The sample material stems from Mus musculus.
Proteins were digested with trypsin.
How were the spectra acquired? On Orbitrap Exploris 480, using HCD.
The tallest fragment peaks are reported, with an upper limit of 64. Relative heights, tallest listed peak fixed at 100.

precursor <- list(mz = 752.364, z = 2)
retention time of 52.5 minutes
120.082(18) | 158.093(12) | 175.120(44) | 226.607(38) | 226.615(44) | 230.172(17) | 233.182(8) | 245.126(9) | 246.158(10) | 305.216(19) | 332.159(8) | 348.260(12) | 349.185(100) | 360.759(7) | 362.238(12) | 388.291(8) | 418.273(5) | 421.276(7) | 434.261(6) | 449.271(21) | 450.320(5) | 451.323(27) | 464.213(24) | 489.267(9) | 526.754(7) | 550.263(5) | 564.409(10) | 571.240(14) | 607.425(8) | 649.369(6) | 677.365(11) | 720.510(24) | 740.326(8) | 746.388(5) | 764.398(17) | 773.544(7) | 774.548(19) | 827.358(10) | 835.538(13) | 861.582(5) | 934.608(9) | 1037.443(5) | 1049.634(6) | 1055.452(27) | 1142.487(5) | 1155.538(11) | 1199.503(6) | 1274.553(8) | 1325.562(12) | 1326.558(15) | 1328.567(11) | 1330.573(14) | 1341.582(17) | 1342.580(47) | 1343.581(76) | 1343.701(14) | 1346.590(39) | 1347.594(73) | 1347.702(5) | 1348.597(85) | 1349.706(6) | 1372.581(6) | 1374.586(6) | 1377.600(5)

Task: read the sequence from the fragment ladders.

Precursor neutral mass is 1502.713 Da (m/z 752.364, charge state 2+).

y ions in order from the C-terminus, measured from water plus a proton (19.018):
y1 175.120: +156.102 = R
y3 349.185: +174.065 = possibly A + C, or S + S (order not shown)
y4 464.213: +115.028 = D
y6 740.326: +276.113 = possibly E + F (order not shown)
y7 827.358: +87.032 = S
y9 1055.452: +228.094 = possibly D + L/I, or E + V, or M + P, or N + N (order not shown)
y10 1142.487: +87.035 = S
What is left from the last y ion to MH+: 361.23 = G with the terminal +304.21

b series | from N-terminus | start H+ (1.007):
b1 362.238: +361.231 = G with the terminal +304.21
b2 449.271: +87.033 = S
b4 677.365: +228.094 = possibly D + L/I, or E + V, or M + P, or N + N (order not shown)
b5 764.398: +87.033 = S
b? 1155.538: +391.140 = an unresolved gap
MH+ less water exceeds the last b ion by 330.17, corresponding to an unresolved gap

These singly charged ions give only part of the sequence: (tmtpro)-GS<gap 228.094>S<gap 276.113>D<gap 174.065>R.

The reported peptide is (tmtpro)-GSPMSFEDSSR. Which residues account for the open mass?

The gap of 228.094 is PM, calculated 228.093.
The gap of 276.113 is FE, calculated 276.111.
The gap of 174.065 is SS, calculated 174.064.
Calculated mass 1502.700 Da; observed 1502.713 Da.

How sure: 0.99
Annotated peaks: {"F immonium": 120.082, "y1-NH3": 158.093, "y1": 175.120, "y2-NH3": 245.126, "whole tag": 305.216, "y3-NH3": 332.159, "y3": 349.185, "b1": 362.238, "a2": 421.276, "b2": 449.271, "y4": 464.213, "a4": 649.369, "b4": 677.365, "y6": 740.326, "b5-H2O": 746.388, "b5": 764.398, "y7": 827.358, "y9-H2O": 1037.443, "y9": 1055.452, "y10": 1142.487, "b8": 1155.538}